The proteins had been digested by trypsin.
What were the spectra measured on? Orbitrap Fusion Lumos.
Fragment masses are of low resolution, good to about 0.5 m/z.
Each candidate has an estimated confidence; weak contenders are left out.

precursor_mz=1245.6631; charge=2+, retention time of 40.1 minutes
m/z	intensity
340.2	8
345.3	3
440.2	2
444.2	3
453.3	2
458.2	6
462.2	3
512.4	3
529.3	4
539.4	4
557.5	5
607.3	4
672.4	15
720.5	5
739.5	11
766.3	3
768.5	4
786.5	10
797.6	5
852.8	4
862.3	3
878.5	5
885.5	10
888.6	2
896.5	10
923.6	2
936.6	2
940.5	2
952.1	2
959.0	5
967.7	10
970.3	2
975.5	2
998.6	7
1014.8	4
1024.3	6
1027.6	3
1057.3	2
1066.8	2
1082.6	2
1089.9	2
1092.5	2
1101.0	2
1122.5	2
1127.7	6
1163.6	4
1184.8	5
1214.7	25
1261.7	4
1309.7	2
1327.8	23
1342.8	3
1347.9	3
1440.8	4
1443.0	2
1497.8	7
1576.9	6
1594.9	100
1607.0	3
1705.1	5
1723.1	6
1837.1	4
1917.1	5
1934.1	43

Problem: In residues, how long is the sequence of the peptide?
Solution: The peptide has 24 residues.

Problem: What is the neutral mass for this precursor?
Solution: Neutral mass: 2489.312 Da; formula: (m/z − 1.00728) × 2.

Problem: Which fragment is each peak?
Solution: 1594.9 [y15], 1934.1 [y18], 1214.7 [y11], 1327.8 [y12], 672.4 [y6], 786.5 [y7], 885.5 [y8], 896.5 [b9], 967.7 [y18^2], 1497.8 [y14], 998.6 [y9], 1723.1 [y16], 1024.3 [y19^2], 1127.7 [y10], 1576.9 [y15-H2O], 1917.1 [y18-NH3], 878.5 [b9-H2O], 1837.1 [y17], 1440.8 [y13], 529.3 [a6], 1163.6 [b12], 539.4 [b6-H2O], 462.2 [y4], 975.5 [b10-H2O], 1309.7 [y12-H2O]

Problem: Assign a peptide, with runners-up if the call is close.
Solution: VTGGELPNQPGIISEIVNPLSEAR (prob. 99%)

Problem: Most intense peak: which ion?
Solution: The ion y15 accounts for m/z 1594.9: the last 15 residues (PGIISEIVNPLSEAR), charge 1+.

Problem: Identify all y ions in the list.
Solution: y4, y6, y7, y8, y9, y10, y11, y12, y13, y14, y15, y16, y17, y18 and y19.

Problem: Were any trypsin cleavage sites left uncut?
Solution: Count: 0.